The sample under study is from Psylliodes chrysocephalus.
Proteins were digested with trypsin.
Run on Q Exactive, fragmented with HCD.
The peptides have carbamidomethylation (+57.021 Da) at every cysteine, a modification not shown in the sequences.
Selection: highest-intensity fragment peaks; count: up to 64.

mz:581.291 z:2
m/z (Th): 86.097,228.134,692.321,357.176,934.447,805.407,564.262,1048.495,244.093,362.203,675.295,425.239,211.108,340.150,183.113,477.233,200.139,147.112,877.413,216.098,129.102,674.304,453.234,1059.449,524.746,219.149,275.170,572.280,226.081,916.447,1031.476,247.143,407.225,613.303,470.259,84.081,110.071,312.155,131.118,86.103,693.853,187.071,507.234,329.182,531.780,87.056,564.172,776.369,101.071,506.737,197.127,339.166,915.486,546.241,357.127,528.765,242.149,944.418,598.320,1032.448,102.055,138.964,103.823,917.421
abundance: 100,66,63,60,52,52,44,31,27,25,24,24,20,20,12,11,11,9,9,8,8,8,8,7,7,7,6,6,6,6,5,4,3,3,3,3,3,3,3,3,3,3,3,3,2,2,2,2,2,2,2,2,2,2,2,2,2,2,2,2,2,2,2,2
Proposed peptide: INELQSDSGAK
ID confidence: high
Could also be: none found
Modified residues: none
Formula: C47H80N14O20
Theoretical neutral mass: 1160.5673 Da
Cleavages seen: 10 of 10
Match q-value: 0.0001
Observed mass: 1160.567 Da
Fragment matches: K-NH3 immonium 84.081, L/I immonium 86.097, N immonium 87.056, Q immonium 101.071, E immonium 102.055, y1-H2O 129.102, y1 147.112, a2 200.139, b2-NH3 211.108, int(QS) 216.098, int(NE-H2O) 226.081, b2 228.134, int(LQ) 242.149, int(NE) 244.093, y3 275.170, a3 329.182, b3-H2O 339.166, b3-NH3 340.150, b3 357.176, y4 362.203, b4-NH3 453.234, b4 470.259, y5 477.233, y10++ 524.746, y6-H2O 546.241, y6 564.262, prec-H2O++ 572.280, b5 598.320, y7-H2O 674.304, y7-NH3 675.295, y7 692.321, y8 805.407, y9-H2O 916.447, y9-NH3 917.421, y9 934.447, b9 944.418, y10-NH3 1031.476, y10 1048.495